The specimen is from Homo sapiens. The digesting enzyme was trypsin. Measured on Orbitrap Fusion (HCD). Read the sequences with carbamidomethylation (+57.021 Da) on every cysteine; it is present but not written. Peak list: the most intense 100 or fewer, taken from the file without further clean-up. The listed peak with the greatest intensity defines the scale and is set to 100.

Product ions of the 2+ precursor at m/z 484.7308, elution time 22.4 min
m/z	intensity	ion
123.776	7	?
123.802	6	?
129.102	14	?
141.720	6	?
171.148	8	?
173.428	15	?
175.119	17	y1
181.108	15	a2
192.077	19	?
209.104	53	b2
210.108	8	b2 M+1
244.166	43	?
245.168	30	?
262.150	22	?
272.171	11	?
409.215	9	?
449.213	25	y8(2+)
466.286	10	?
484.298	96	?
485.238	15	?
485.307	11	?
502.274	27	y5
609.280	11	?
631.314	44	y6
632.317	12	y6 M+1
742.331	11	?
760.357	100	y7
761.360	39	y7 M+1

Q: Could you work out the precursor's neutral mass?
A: Neutral mass = 2 × (m/z − 1.00728) = 967.447 Da.

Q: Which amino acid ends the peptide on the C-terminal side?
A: R, that is, arginine.

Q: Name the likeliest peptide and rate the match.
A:
* AHEEANAAR | 99%

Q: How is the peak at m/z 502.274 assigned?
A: Ion: y5. m/z: 502.274. Corresponds to the last 5 residues (ANAAR), charge 1+.

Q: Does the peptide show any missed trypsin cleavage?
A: Missed cleavages: none.

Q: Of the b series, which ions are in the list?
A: b2.